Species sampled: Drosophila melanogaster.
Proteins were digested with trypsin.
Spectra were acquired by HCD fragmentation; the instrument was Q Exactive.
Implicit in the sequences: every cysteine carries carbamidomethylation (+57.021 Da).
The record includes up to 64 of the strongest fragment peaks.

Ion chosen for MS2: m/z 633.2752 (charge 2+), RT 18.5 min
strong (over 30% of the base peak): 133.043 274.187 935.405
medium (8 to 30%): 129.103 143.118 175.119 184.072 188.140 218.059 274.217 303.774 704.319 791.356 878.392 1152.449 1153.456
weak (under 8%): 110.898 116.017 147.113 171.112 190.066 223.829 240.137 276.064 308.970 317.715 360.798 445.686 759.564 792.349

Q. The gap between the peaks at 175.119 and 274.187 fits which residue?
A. The observed gap, 99.068, agrees with the residue mass of valine (V), 99.068.

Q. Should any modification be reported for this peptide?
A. No, none.

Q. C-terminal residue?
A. The residue is arginine (R).

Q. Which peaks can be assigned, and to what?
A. {"133.043": "C(cam) immonium", "143.118": "a2+", "171.112": "b2+", "175.119": "y1+", "190.066": "internal-GC-CO", "218.059": "internal-GC", "274.187": "y2+", "704.319": "y6+", "791.356": "y7+", "878.392": "y8+", "935.405": "y9+", "1152.449": "y11+", "1153.456": "y11+ 13C"}

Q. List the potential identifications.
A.
1. LGCGSSGEEDVR [confident, 99%]

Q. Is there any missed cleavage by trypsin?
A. Missed cleavages: none.

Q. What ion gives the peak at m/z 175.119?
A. m/z 175.119 is y1+: the last residue (R), charge 1+.

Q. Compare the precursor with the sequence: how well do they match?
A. The calculated m/z comes out at 633.2750, for an error of +0.4 ppm.

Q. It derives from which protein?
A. Protein kinase C, brain isozyme (Pkc53E, P05130), residues 592 to 603.